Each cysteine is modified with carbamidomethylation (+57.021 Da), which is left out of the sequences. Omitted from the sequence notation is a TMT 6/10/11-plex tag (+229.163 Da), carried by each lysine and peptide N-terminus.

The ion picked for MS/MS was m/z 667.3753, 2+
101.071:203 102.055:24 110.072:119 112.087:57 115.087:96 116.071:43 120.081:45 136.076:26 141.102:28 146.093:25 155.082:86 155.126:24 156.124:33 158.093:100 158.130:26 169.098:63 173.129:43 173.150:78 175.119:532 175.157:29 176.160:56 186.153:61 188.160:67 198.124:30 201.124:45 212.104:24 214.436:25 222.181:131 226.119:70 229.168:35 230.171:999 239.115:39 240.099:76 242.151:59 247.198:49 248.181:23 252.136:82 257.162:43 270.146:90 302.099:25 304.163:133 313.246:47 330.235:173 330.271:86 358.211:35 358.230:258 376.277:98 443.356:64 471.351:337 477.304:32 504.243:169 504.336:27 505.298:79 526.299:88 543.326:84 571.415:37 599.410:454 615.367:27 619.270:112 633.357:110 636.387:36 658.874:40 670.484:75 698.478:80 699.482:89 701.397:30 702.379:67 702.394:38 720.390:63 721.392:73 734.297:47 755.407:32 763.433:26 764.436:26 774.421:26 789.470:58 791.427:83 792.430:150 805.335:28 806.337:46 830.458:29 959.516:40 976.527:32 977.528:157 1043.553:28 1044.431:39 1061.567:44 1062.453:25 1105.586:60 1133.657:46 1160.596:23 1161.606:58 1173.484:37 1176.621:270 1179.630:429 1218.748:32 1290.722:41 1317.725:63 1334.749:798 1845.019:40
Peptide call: QFQSAPATVR (secure, 99%)
PTMs: only the fixed ones | Chemical formula: C56[13C]4H97N16[15N]O17 | Monoisotopic mass: 1332.7353 Da | Explained intensity: 35% | Bonds covered: 7 of 9 | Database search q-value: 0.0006 | Source protein: Protein PRRC2C (PRRC2C, Q9Y520) | Residues: 2710-2719 | Measured neutral mass: 1332.736 Da
Ions assigned: y1 = 175.119 | y5 = 543.326 | y7 = 701.397 | y9 = 976.527 | b1 = 358.230 | b2 = 505.298 | b3 = 633.357 | b4 = 720.390 | b5 = 791.427 | b7 = 959.516 | y1-NH3 = 158.093 | y2-NH3 = 257.162 | y3-NH3 = 358.211 | y5-NH3 = 526.299 | b4-H2O = 702.379 | a1 = 330.235 | a2 = 477.304 | a5 = 763.433 | internal-PAT-H2O = 252.136 | internal-PAT = 270.146 | imm(Q) = 101.071 | imm(R-NH3) = 112.087 | imm(F) = 120.081 | cleaved tag = 230.171

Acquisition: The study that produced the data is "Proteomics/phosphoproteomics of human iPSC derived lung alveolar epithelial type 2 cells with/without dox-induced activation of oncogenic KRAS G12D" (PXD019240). Material from Homo sapiens was analysed. Conditions of this sample: strain: iPSC line with NKX2-1 GFP and SFTPC tdTomato reporters; material: iPSC-derived alveolar epithelial type 2 cells; genotype: doxycycline-inducible KRAS G12D in AAVS1; extract: whole proteome; tmt mix: doxycycline vs vehicle. Protease for the digest: trypsin. The instrument in this experiment was Q Exactive HF-X. Charge deconvolution was applied to those fragments whose charge was readable.